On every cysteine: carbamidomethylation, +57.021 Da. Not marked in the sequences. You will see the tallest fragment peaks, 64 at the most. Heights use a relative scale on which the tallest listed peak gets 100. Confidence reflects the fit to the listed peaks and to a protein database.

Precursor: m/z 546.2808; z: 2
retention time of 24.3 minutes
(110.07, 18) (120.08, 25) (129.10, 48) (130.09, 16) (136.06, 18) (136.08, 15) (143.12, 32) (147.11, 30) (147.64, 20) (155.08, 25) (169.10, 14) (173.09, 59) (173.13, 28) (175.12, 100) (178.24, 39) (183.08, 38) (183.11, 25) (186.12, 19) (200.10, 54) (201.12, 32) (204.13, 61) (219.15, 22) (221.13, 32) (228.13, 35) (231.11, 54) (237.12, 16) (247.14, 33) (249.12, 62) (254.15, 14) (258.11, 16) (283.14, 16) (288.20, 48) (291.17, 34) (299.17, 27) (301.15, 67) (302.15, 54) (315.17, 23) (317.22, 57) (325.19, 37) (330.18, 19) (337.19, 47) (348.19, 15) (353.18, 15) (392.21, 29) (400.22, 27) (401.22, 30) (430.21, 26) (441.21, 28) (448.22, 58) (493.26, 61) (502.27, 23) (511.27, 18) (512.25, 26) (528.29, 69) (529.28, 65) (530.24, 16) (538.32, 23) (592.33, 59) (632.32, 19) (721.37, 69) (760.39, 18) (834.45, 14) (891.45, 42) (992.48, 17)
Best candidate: EAGLEVTTSGK
How sure: 0.99
Precursor error: -3.3 ppm | Bonds covered: 8 of 10 | Neutral mass: 1090.547 Da | Residues whose order the peaks leave open: E1-G3
Fragment matches:
  129.10 y1-H2O
  130.09 y1-NH3
  147.11 y1
  173.09 a2
  183.08 b2-H2O
  186.12 y2-H2O
  204.13 y2
  258.11 b3
  291.17 y3
  353.18 b4-H2O
  392.21 y4
  493.26 y5
  592.33 y6
  721.37 y7

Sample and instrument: Taxonomy: Moorella thermoacetica ATCC 39073. Digestion of the proteins employed trypsin. Mass spectrometer: Orbitrap Fusion Lumos. Fragmentation method: HCD.